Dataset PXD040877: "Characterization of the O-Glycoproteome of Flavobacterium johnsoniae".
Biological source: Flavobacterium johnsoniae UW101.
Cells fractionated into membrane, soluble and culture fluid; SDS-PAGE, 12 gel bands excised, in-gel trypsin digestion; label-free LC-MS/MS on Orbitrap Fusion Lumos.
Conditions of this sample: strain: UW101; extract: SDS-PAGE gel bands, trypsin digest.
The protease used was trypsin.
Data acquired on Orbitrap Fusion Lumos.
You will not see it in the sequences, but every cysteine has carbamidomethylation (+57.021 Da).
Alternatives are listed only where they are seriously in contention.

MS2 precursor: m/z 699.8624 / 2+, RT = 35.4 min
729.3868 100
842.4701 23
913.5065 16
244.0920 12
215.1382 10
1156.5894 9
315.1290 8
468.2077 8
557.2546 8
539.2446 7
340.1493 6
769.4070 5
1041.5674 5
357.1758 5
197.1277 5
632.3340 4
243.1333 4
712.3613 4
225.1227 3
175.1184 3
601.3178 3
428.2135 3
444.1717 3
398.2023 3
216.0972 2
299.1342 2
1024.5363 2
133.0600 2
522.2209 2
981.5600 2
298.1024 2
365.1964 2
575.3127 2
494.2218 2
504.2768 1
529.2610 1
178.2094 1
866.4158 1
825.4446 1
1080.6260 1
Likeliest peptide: [Acetyl]-NASIETNPLLER
Estimated probability: 0.90
Mods: acetylation on the N-terminus | Chemical formula: C59H99N17O22 | Monoisotopic mass: 1397.7151 Da | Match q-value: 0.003 | From protein: Aromatic amino acid hydroxylase (Fjoh_1902, A5FIM7) | Location: 2-13 | Protein's organism: Flavobacterium johnsoniae | Precursor neutral mass: 1397.710 Da | Residues the ladder does not order: N1-S3, T6-E11
Peak annotations:
mz,ion
175.1184,y1
842.4701,y7
315.1290,b3
428.2135,b4
557.2546,b5
825.4446,y7-NH3
298.1024,b3-NH3
539.2446,b5-H2O
529.2610,a5